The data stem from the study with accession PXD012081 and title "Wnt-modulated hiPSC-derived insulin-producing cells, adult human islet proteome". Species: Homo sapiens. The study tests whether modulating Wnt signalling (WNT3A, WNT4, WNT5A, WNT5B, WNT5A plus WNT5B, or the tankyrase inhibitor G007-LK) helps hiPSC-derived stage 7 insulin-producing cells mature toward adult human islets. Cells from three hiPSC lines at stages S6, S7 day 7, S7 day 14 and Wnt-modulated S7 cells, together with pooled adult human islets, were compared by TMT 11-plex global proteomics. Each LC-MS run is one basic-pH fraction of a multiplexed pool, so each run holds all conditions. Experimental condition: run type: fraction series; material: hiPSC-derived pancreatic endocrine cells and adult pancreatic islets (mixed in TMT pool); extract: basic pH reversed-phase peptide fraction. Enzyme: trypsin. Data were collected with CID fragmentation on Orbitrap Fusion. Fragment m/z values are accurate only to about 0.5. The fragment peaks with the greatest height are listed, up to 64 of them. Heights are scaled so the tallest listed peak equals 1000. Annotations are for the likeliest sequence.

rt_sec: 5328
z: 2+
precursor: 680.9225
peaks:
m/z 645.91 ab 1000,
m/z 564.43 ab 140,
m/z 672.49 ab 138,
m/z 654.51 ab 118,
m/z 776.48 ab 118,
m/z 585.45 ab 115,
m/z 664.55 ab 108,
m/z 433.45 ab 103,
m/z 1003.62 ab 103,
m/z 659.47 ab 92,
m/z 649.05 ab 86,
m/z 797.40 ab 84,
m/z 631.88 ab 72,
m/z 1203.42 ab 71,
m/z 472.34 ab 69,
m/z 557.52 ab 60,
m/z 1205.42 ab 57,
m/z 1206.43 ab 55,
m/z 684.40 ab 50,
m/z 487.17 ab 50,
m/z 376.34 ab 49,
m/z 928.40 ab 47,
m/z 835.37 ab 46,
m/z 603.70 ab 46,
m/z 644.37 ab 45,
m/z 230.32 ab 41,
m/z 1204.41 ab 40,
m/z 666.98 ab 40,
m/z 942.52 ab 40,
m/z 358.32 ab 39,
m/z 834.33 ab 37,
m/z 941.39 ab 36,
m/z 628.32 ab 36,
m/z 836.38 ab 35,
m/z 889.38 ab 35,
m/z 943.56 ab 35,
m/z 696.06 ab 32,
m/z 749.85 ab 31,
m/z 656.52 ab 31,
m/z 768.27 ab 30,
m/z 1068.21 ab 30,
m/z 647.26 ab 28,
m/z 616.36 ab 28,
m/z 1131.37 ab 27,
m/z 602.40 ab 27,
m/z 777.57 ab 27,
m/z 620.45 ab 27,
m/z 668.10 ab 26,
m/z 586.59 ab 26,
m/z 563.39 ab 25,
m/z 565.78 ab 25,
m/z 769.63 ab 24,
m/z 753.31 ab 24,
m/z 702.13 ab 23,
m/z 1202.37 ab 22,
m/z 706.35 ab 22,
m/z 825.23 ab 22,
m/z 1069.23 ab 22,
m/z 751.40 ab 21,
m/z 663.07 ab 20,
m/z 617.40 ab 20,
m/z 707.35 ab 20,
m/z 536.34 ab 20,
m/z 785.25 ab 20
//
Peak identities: 376.34 y1, 433.45 y2, 472.34 b2, 557.52 a3, 564.43 y3, 585.45 b3, 586.59 b3 13C, 659.47 y4-H2O, 684.40 b4, 776.48 y5, 777.57 y5 13C, 797.40 b5, 1003.62 y7
Putative IDs: {"(tmt)-QNLVIMGK(tmt)": "secure"}
Modifications: a TMT 6/10/11-plex tag on the N-terminus and a TMT 6/10/11-plex tag on K8; Backbone bonds with an ion: 7 of 7; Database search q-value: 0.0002; Protein match: Dihydrofolate reductase (DHFR, P00374); Location: 48-55; Organism: Homo sapiens; Neutral mass: 1359.830 Da